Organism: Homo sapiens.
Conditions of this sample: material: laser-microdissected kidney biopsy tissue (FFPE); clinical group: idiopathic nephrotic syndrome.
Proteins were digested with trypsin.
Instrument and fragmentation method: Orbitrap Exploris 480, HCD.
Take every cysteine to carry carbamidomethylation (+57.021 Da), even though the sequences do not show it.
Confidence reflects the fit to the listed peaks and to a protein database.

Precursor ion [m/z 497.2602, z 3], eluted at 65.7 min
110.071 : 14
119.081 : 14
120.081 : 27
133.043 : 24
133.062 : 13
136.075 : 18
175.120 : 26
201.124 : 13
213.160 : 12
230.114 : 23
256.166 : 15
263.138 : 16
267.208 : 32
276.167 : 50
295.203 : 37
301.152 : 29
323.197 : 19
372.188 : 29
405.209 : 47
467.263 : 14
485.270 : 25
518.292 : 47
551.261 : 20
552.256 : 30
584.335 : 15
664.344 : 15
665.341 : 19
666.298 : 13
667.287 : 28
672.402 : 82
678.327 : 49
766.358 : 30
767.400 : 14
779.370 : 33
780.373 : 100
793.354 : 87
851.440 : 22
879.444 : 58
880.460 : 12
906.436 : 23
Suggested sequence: TQAALVLDCLETR, probability 99%
Molecular formula: C62H108N18O22S
Error: -1.2 ppm
Share of listed intensity explained: 42%
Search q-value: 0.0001
Source protein: Formimidoyltransferase-cyclodeaminase (FTCD, O95954)
Neutral mass: 1488.759 Da
Order taken from the database: T1-Q2
Annotated peaks:
imm. C(cam) 133.043
y1 175.120
b2 230.114
AAL internal 256.166
y2 276.167
b3 301.152
b4 372.188
y3 405.209
b5-H2O 467.263
b5 485.270
y4 518.292
b6 584.335
y5 678.327
y6 793.354
y7 906.436